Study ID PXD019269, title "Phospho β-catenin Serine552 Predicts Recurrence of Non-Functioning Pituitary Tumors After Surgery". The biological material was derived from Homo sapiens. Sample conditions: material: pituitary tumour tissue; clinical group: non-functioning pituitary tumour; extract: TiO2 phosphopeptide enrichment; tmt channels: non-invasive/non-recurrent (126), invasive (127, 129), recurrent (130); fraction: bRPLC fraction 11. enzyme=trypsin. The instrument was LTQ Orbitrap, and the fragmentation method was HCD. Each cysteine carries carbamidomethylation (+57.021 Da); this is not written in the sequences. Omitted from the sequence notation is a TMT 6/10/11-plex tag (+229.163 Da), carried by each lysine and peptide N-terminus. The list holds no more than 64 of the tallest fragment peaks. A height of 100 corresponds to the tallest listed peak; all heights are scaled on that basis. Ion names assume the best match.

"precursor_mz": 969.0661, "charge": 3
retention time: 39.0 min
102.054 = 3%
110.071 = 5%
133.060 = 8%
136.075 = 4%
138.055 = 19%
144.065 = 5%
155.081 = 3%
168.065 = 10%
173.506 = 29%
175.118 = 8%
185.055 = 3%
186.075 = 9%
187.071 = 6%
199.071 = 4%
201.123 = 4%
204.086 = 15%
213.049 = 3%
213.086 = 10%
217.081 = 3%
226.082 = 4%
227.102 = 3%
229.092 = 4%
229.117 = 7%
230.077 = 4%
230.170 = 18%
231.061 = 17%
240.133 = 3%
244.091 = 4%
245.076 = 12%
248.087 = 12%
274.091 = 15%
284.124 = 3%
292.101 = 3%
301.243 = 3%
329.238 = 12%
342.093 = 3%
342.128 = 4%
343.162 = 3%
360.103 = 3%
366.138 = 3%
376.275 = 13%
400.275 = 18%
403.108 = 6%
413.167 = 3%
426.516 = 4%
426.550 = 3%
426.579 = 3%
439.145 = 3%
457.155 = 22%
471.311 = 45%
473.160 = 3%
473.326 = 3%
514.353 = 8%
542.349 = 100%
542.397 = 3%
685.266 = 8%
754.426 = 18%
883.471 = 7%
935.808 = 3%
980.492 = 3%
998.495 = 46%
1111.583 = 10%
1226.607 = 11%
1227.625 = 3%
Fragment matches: 102.054 = imm. E | 133.060 = y1 | 187.071 = int DA | 201.123 = int DL-CO | 213.086 = int PD | 217.081 = int DE-CO | 226.082 = int EN-H2O | 229.092 = int NN | 229.117 = int DL | 230.077 = y2-H2O | 230.170 = whole tag | 231.061 = y2-NH3 | 240.133 = int AAP | 244.091 = int EN | 245.076 = int DE | 248.087 = y2 | 284.124 = int APD | 301.243 = a1 | 329.238 = b1 | 342.093 = int DED-H2O | 342.128 = int PDE | 343.162 = y3-H2O | 360.103 = int DED | 400.275 = b2 | 403.108 = int DGDD | 413.167 = int APDE | 457.155 = int PDED | 471.311 = b3 | 473.160 = int DENN | 514.353 = a4 | 542.349 = b4 | 685.266 = int PDEDLD | 754.426 = b6 | 883.471 = b7 | 980.492 = b8-H2O | 998.495 = b8 | 1111.583 = b9 | 1226.607 = b10
Proposed peptide: VAAAPDEDLDGDDEDDAEDENNIDN, probability 0.90
Mods: only the fixed ones; Theoretical neutral mass: 2904.1744 Da; Species: Homo sapiens; Specificity: one end was not made by the enzyme; Order not shown by the fragments: P5-D6, G11-I23